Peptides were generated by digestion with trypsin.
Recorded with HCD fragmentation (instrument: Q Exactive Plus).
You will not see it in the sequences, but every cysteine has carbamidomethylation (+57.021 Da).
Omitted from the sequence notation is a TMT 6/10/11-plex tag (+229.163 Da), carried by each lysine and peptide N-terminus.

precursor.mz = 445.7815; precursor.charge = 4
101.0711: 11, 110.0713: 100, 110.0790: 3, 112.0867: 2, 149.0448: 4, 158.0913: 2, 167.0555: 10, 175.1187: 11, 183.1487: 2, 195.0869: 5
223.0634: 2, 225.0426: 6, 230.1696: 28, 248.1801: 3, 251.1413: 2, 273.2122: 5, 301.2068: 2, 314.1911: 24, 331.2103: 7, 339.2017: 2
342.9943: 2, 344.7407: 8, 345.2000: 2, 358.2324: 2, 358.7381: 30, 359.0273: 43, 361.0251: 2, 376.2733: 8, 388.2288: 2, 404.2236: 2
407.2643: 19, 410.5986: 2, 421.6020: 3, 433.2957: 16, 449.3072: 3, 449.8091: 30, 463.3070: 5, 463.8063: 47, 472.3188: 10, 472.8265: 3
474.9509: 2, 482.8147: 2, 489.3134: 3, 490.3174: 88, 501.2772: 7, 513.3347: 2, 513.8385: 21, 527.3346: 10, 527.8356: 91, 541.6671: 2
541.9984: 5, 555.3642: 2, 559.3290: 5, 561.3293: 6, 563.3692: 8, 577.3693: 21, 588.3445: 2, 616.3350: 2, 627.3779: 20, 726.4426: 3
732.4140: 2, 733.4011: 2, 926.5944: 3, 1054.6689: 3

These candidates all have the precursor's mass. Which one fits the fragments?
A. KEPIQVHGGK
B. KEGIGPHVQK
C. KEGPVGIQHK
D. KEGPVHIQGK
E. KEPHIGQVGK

A. Compare the matched b and y ions: 12 for A, 2 for B, 3 for C, 4 for D and 4 for E.

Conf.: 0.99
Peak labels: immonium Q (101.0711) | immonium H (110.0713) | internal HG (195.0869) | whole tag (230.1696) | y4++ (314.1911) | internal PIQ (339.2017) | b2++ (358.7381) | y1+ (376.2733) | b3++ (407.2643) | y2+ (433.2957) | b4++ (463.8063) | y3+ (490.3174) | b5++ (527.8356) | b6++ (577.3693) | y9-H2O++ (588.3445) | y4+ (627.3779) | y5+ (726.4426) | b5+ (1054.6689)